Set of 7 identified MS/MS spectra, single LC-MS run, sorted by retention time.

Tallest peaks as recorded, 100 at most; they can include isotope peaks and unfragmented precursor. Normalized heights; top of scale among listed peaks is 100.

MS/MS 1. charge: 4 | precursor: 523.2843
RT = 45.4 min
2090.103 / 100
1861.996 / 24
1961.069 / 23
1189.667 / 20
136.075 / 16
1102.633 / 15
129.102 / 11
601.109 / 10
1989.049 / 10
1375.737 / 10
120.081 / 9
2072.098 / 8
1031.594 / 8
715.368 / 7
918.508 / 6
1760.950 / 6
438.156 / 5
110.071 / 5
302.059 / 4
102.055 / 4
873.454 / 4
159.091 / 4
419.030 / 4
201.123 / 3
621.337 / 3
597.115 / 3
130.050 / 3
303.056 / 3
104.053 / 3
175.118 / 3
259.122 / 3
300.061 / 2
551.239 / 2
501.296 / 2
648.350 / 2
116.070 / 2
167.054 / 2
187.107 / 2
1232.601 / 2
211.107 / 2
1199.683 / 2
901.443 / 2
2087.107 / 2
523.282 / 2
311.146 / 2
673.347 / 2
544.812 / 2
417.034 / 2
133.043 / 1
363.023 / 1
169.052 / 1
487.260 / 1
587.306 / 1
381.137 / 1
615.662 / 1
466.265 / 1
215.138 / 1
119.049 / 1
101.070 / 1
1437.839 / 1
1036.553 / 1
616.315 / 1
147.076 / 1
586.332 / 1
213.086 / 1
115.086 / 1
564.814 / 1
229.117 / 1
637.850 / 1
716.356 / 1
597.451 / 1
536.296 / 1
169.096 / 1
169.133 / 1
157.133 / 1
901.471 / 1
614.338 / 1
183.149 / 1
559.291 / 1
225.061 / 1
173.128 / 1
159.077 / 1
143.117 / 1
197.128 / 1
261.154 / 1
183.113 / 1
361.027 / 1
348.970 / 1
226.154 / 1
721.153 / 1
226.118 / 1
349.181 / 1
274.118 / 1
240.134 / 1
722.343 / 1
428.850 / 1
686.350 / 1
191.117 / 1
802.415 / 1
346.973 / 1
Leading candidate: (ac)-SVSRKDWSALSSLARQRT
How sure: 90%
Not ruled out: -
Bonds covered: 8 of 17; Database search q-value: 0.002; Protein's organism: Mus musculus
Peak labels: 101.070 imm(Q), 102.055 a1, 130.050 b1, 159.091 imm(W), 201.123 a2, 211.107 b2-18, 229.117 b2, 349.181 b6-18^2, 487.260 b13^3, 523.282 prec^4, 586.332 y11-18^2, 614.338 y5-17, 621.337 y16^3, 715.368 b6, 873.454 a7, 901.443 b7, 901.471 y8-17, 918.508 y8, 1031.594 y9, 1102.633 y10, 1189.667 y11, 1375.737 y12, 1861.996 y16, 1961.069 y17, 2090.103 prec

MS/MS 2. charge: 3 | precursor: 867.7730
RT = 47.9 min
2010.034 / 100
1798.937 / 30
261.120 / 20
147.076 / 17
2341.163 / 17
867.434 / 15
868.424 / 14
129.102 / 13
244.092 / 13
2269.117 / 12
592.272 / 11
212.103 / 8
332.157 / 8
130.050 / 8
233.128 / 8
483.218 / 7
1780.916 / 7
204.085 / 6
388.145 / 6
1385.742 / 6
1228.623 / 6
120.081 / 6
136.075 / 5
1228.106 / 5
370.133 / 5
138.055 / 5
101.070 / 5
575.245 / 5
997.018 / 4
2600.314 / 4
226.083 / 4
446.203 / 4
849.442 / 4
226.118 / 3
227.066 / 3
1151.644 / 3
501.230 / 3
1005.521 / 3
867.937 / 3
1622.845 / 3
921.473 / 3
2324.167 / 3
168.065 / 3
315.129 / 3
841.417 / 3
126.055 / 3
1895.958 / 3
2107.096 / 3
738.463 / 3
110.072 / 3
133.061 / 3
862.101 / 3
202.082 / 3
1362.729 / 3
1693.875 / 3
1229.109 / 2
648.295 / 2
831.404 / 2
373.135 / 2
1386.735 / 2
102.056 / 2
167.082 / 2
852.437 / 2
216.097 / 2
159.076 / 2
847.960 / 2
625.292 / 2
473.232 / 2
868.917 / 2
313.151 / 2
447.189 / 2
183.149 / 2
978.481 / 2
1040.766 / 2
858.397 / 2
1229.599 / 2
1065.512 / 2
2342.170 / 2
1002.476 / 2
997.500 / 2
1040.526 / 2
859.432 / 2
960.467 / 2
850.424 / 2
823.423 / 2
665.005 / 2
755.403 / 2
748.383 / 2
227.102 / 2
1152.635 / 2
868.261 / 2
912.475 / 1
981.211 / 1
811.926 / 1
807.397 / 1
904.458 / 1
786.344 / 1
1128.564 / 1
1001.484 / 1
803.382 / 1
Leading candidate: ADNSIFPKVRTGVPSQTPNPYANQ
How sure: 90%
Not ruled out: -
Bonds covered: 12 of 23; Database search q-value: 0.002; Protein's organism: Mus musculus
Peak labels: 101.070 imm(Q), 120.081 imm(F), 130.050 y1-17, 136.075 imm(Y), 147.076 y1, 159.076 a2, 202.082 NS internal, 212.103 PN internal, 216.097 SQ internal, 244.092 y2-17, 261.120 y2, 313.151 PSQ internal, 315.129 y3-17, 332.157 y3, 370.133 b4-18, 388.145 b4, 446.203 NPYA internal, 473.232 a5, 483.218 b5-18, 501.230 b5, 575.245 y5-17, 592.272 y5, 625.292 PSQTPN internal, 648.295 b6, 786.344 y7-17, 849.442 b16^2, 862.101 prec-17^3, 997.018 b19-17^2, 1005.521 b19^2, 1228.106 b23^2, 1385.742 b13, 1386.735 b13 iso1, 1780.916 b17-18, 1798.937 b17, 1895.958 b18, 2010.034 b19, 2107.096 b20, 2324.167 b22-17, 2341.163 b22, 2342.170 b22 iso1

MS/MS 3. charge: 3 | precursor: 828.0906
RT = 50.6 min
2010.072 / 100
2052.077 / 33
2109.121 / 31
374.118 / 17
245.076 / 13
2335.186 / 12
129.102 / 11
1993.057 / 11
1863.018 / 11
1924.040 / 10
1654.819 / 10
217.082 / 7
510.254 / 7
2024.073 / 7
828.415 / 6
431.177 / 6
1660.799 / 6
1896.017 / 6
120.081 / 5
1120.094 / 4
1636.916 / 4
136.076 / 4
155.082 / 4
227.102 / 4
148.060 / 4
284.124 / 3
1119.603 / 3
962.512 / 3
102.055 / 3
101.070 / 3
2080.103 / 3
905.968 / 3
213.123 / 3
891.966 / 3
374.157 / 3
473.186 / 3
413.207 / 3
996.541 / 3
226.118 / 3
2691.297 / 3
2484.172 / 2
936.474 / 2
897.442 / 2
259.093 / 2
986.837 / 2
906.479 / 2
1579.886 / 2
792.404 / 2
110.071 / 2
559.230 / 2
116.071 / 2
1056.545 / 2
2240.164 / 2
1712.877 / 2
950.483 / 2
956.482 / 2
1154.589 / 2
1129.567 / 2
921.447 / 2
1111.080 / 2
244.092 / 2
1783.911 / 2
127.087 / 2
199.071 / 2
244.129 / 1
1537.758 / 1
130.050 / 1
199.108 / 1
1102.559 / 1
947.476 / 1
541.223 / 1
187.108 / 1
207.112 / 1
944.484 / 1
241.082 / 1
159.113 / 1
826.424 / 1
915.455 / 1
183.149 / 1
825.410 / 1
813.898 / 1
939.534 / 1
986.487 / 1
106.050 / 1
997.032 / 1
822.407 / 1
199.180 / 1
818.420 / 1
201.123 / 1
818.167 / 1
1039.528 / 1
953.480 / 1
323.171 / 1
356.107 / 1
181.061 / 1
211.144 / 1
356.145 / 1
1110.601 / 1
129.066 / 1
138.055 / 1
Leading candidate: DEEVPQSRPILYRQVLQGPEE
How sure: 90%
Not ruled out: -
Bonds covered: 9 of 20; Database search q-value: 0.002; Protein's organism: Mus musculus
Peak labels: 101.070 imm(Q), 102.055 imm(E), 127.087 GP-28 internal, 130.050 y1-18, 136.076 imm(Y), 148.060 y1, 155.082 GP internal, 183.149 PI-28 internal, 199.108 PE-28 internal, 211.144 PI internal, 217.082 a2, 226.118 PQ internal, 227.102 PE internal, 245.076 b2, 259.093 y2-18, 284.124 GPE internal, 356.107 b3-18, 356.145 y3-18, 374.118 b3, 374.157 y3, 431.177 y4, 473.186 b4, 541.223 y5-18, 559.230 y5, 792.404 b13^2, 822.407 prec-17^3, 905.968 b15^2, 962.512 b16^2, 996.541 y17-18^2, 1110.601 y19-18^2, 1111.080 y19-17^2, 1119.603 y19^2, 1896.017 y16-17, 1924.040 b16, 1993.057 y17-17, 2010.072 y17, 2052.077 b17, 2109.121 b18, 2335.186 b20

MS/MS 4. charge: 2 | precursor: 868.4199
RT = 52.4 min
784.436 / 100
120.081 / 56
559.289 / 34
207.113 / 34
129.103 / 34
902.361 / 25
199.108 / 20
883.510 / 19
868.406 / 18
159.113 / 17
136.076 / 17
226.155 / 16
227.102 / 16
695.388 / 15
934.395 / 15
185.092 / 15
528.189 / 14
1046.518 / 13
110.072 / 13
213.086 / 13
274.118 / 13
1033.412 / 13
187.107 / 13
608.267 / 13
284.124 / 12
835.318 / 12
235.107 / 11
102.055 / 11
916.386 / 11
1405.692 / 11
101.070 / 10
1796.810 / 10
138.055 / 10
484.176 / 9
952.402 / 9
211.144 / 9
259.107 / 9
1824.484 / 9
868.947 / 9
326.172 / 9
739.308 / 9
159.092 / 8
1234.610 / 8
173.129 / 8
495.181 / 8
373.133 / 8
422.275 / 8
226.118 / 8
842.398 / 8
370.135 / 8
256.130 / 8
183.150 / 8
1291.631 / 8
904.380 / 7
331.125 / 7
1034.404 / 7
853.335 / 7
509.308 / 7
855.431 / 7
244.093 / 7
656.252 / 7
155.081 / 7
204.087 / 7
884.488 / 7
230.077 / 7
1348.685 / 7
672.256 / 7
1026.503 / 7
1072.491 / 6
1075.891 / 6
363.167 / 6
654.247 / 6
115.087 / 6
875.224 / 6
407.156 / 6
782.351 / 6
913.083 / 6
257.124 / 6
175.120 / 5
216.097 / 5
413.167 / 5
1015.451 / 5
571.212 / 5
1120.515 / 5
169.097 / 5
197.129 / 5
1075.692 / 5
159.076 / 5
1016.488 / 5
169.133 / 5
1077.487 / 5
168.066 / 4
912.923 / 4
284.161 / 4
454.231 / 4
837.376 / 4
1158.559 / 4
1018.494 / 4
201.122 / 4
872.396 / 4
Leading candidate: DGGTGGGSTYVPKPVSWA
How sure: 90%
Not ruled out: -
Bonds covered: 7 of 17; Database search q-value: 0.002; Protein's organism: Mus musculus
Peak labels: 136.076 imm(Y), 159.092 imm(W), 216.097 GGT internal, 230.077 b3, 284.161 PVS internal, 331.125 b4, 363.167 y3, 370.135 b5-18, 422.275 VPKP internal, 484.176 b7-18, 509.308 PKPVS internal, 559.289 y5, 571.212 b8-18, 672.256 b9-18, 695.388 PKPVSW internal, 784.436 y7, 835.318 b10-18, 853.335 b10, 883.510 y8, 934.395 b11-18, 952.402 b11, 1348.685 y13

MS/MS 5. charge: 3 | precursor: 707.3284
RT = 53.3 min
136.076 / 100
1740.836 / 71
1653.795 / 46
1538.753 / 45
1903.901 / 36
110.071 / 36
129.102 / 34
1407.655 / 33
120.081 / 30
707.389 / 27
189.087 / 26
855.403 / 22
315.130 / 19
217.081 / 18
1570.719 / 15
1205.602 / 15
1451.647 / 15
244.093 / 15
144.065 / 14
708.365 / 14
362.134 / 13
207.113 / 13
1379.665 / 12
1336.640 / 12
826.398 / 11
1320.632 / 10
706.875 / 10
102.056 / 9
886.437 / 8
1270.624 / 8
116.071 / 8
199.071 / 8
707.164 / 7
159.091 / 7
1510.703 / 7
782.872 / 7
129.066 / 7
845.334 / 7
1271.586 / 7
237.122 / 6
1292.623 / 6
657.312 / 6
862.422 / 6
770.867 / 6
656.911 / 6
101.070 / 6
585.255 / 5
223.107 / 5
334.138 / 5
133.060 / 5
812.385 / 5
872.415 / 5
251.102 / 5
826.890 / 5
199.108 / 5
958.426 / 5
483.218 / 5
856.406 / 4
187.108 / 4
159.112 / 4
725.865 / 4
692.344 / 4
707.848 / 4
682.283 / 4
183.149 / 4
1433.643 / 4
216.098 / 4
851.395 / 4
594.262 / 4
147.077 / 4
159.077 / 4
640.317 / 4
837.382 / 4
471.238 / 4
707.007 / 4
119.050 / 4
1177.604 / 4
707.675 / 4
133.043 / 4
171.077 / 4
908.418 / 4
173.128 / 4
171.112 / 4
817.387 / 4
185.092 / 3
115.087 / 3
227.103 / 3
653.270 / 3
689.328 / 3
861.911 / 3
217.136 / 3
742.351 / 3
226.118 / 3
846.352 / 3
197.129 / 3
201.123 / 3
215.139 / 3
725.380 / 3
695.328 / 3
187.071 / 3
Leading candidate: DTYSDGLRPPYPTADHMLA
How sure: 90%
Not ruled out: -
Bonds covered: 6 of 18; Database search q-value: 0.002; Protein's organism: Mus musculus
Peak labels: 110.071 imm(H), 136.076 imm(Y), 159.077 AD-28 internal, 171.112 GL internal, 187.071 AD internal, 189.087 a2, 199.071 b2-18, 199.108 PT internal, 217.081 b2, 223.107 YS-28 internal, 251.102 YS internal, 362.134 b3-18, 471.238 y4, 653.270 PTADHM internal, 855.403 y8, 856.406 y8 iso1, 861.911 y16-18^2, 908.418 b8, 1653.795 y15, 1740.836 y16, 1903.901 y17

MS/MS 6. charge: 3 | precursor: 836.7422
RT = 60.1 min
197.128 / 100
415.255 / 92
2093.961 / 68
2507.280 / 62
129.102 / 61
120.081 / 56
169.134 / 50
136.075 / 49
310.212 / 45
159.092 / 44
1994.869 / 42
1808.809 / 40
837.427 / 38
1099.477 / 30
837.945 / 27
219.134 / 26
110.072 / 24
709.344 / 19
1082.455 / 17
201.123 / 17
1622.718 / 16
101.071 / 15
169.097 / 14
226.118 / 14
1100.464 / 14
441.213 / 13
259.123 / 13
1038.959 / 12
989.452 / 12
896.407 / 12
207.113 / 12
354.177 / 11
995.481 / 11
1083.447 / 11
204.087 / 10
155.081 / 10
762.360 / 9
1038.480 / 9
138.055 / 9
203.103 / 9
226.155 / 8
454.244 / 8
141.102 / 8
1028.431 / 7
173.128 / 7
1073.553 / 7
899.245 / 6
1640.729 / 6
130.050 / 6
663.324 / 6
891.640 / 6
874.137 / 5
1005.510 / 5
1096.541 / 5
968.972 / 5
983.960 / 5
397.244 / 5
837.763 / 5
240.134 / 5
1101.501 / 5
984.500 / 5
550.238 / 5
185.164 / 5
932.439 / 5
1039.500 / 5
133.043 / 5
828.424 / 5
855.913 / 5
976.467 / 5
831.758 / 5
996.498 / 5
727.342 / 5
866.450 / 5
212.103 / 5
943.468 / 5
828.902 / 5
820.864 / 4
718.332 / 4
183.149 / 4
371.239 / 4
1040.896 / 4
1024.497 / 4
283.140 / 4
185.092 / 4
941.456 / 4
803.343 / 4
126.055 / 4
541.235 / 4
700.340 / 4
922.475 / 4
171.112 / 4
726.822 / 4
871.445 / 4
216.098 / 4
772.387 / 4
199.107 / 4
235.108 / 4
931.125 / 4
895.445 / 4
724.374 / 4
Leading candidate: QQDDRQQEAPGAGASTPAWVPVLS
How sure: 90%
Not ruled out: -
Bonds covered: 8 of 23; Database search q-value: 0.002; Protein's organism: Mus musculus
Peak labels: 101.071 a1, 159.092 imm(W), 201.123 y2-18, 216.098 GAS internal, 219.134 y2, 226.118 APG internal, 283.140 PGAG internal, 310.212 PVL internal, 354.177 PGAGA internal, 397.244 y4-18, 415.255 y4, 454.244 PAWV internal, 541.235 b9-18^2, 550.238 b9^2, 726.822 b14^2, 820.864 b16^2, 896.407 b18-17^2, 989.452 b19-17^2, 1028.431 b8, 1038.480 b20-18^2, 1038.959 b20-17^2, 1082.455 b9-17, 1099.477 b9, 1622.718 b16-18, 1640.729 b16, 1808.809 b18, 1994.869 b19, 2093.961 b20

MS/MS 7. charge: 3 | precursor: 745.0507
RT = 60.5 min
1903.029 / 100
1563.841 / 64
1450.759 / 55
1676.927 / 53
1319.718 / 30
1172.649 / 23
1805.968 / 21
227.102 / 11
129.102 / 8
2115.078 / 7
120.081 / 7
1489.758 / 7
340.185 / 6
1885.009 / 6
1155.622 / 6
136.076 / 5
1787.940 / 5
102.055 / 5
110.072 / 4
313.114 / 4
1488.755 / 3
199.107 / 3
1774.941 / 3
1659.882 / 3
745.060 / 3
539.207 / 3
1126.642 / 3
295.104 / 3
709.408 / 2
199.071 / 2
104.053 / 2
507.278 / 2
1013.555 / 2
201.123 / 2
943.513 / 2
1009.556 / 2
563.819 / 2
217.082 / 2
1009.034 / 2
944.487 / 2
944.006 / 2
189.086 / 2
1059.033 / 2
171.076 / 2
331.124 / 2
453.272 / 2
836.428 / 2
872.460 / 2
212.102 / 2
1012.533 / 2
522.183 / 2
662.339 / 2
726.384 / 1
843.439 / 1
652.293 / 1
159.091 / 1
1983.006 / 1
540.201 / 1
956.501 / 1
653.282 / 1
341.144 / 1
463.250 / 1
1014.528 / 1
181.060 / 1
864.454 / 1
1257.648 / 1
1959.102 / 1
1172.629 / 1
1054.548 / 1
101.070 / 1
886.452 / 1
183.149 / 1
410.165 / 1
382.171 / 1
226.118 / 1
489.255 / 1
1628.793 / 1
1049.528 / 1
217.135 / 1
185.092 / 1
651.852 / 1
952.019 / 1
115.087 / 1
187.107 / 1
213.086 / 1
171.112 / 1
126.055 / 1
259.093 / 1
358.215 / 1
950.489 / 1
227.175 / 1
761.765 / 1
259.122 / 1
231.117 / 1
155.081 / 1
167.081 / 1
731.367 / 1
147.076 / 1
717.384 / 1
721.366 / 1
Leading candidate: ESNPELLMFPSVYPGLRRQ
How sure: 90%
Not ruled out: -
Bonds covered: 9 of 18; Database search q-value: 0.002; Protein's organism: Mus musculus
Peak labels: 101.070 imm(Q), 102.055 a1, 104.053 imm(M), 120.081 imm(F), 136.076 imm(Y), 147.076 y1, 155.081 PG internal, 167.081 PS-18 internal, 171.112 GL internal, 185.092 PS internal, 187.107 SV internal, 189.086 a2, 199.071 b2-18, 199.107 PE-28 internal, 212.102 NP internal, 217.082 b2, 227.102 PE internal, 227.175 LL internal, 313.114 b3-18, 331.124 b3, 340.185 PEL internal, 341.144 NPE internal, 358.215 LLM internal, 410.165 b4-18, 453.272 PELL internal, 489.255 LMFP internal, 539.207 b5-18, 651.852 y11-17^2, 652.293 b6-18, 653.282 b6-17, 709.408 y6-17, 952.019 y16^2, 1009.034 y17^2, 1155.622 y10-17, 1172.649 y10, 1319.718 y11, 1450.759 y12, 1563.841 y13, 1676.927 y14, 1805.968 y15, 1885.009 y16-18, 1903.029 y16

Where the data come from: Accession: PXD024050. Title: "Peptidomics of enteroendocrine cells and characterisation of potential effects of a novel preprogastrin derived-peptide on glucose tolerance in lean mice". Taxonomy: Mus musculus. Data were acquired on peptides that had not been treated with a protease. Acquisition was done on Q Exactive.